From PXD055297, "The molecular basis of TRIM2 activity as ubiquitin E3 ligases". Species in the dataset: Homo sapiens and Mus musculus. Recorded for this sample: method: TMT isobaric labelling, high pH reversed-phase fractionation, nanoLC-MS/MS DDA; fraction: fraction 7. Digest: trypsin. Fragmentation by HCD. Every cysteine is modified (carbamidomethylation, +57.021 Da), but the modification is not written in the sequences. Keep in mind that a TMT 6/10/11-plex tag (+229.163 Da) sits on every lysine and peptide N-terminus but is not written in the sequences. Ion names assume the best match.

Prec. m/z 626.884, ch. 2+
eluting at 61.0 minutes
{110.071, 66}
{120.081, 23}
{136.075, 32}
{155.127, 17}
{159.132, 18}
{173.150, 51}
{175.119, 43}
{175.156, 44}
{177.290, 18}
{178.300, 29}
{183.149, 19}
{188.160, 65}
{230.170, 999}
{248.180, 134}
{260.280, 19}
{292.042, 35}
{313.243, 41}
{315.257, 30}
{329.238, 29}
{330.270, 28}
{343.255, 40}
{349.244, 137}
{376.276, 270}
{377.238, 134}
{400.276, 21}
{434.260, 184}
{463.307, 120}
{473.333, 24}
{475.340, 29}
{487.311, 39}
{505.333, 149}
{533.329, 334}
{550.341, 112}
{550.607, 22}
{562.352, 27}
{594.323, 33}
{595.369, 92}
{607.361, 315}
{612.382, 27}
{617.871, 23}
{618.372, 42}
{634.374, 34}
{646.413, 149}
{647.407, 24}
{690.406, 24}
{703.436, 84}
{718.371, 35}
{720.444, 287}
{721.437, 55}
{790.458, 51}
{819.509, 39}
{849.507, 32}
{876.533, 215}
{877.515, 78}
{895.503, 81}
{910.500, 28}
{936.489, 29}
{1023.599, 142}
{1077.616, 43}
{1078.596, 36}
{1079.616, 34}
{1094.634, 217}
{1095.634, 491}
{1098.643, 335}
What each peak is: 120.08 imm(F); 230.17 cleaved tag; 349.24 a1; 376.28 y1; 377.24 b1; 434.26 b2; 463.31 y2; 505.33 a3; 533.33 b3; 550.34 y3; 607.36 y4; 618.37 prec-NH3²⁺; 646.41 b4; 703.44 b5; 720.44 y5; 790.46 b6; 819.51 y6; 876.53 y7
Best hit: FGVLGSSK
Match probability: 99%
Mods: only the fixed ones | Formula: C52[13C]8H99N11[15N]2O15 | Bond coverage: 7 of 7 | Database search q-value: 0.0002 | Stretches of unproven order: none